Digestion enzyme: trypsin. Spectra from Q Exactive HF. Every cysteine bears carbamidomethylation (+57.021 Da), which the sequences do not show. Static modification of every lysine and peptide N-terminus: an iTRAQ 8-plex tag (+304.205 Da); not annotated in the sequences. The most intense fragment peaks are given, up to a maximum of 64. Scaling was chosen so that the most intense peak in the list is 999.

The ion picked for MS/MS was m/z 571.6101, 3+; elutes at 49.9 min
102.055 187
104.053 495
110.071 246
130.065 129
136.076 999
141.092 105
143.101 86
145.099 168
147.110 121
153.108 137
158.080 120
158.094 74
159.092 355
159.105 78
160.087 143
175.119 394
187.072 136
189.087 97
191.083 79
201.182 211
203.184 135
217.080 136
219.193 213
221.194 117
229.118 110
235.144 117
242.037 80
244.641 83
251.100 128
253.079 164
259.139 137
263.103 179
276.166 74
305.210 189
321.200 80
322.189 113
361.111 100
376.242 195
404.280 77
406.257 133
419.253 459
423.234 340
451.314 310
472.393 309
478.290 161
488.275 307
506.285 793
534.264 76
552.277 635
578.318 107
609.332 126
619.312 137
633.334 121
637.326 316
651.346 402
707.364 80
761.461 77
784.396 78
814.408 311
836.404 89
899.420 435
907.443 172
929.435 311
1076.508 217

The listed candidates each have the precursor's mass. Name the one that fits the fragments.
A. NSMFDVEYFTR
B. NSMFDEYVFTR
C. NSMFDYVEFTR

NSMFDYVEFTR (C). b and y ions matched in the spectrum: 11 for A, 11 for B and 13 for C.

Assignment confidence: very strong
Interpreted peaks:
- E immonium, 102.06
- M immonium, 104.05
- Y immonium, 136.08
- y1-NH3, 158.09
- y1, 175.12
- internal VE, 229.12
- y2-NH3, 259.14
- internal FD, 263.10
- y2, 276.17
- tag ion, 305.21
- b1, 419.25
- y3, 423.23
- a2, 478.29
- b2-H2O, 488.28
- b2, 506.29
- y4-H2O, 534.26
- y4, 552.28
- a3, 609.33
- b3-H2O, 619.31
- y5-H2O, 633.33
- b3, 637.33
- y5, 651.35
- b4, 784.40
- y6, 814.41
- b5, 899.42
- y7, 929.44
- y8, 1076.51